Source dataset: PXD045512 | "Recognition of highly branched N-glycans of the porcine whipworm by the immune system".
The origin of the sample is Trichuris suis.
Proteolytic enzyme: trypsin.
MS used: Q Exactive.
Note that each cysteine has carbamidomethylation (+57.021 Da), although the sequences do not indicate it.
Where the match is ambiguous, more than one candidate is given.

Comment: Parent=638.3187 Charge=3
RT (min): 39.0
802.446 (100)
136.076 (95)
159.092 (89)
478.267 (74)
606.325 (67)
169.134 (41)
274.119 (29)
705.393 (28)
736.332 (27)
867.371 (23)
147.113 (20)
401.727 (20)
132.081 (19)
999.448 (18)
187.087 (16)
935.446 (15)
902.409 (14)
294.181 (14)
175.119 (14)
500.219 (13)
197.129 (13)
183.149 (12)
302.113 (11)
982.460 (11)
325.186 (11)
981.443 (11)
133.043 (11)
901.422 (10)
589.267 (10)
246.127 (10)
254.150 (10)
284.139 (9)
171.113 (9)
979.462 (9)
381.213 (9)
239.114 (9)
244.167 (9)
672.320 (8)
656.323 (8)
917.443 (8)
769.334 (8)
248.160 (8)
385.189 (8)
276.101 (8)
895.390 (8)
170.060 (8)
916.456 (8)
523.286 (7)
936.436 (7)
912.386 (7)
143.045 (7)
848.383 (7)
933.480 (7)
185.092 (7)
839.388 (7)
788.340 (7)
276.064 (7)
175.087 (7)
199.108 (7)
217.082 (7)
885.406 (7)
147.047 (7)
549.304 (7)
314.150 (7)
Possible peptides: {"LAM[Oxidation]QEFMLMPVGAPSFK": "high, 98%"}
Mods: oxidation on M3; Monoisotopic mass: 1911.9297 Da; Intensity explained: 40%; Bond coverage: 12 of 16; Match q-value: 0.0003; Observed mass: 1911.934 Da
Peak assignments:
802.446 (100) y8
136.076 (95) ?
159.092 (89) ?
478.267 (74) y4
606.325 (67) y6
169.134 (41) ?
274.119 (29) ?
705.393 (28) y7
736.332 (27) b6
867.371 (23) b7
147.113 (20) y1
401.727 (20) y8 2+
132.081 (19) ?
999.448 (18) ?
187.087 (16) ?
935.446 (15) ?
902.409 (14) ?
294.181 (14) y2
175.119 (14) ?
500.219 (13) ?
197.129 (13) ?
183.149 (12) ?
302.113 (11) ?
982.460 (11) ?
325.186 (11) int PVGA
981.443 (11) ?
133.043 (11) ?
901.422 (10) ?
589.267 (10) b5
246.127 (10) ?
254.150 (10) int PVG
284.139 (9) ?
171.113 (9) ?
979.462 (9) ?
381.213 (9) y3
239.114 (9) ?
244.167 (9) ?
672.320 (8) ?
656.323 (8) ?
917.443 (8) ?
769.334 (8) ?
248.160 (8) ?
385.189 (8) int MPVG
276.101 (8) ?
895.390 (8) ?
170.060 (8) ?
916.456 (8) y9-NH3
523.286 (7) ?
936.436 (7) ?
912.386 (7) ?
143.045 (7) ?
848.383 (7) ?
933.480 (7) y9
185.092 (7) ?
839.388 (7) ?
788.340 (7) ?
276.064 (7) ?
175.087 (7) ?
199.108 (7) ?
217.082 (7) ?
885.406 (7) ?
147.047 (7) ?
549.304 (7) y5
314.150 (7) b3-H2O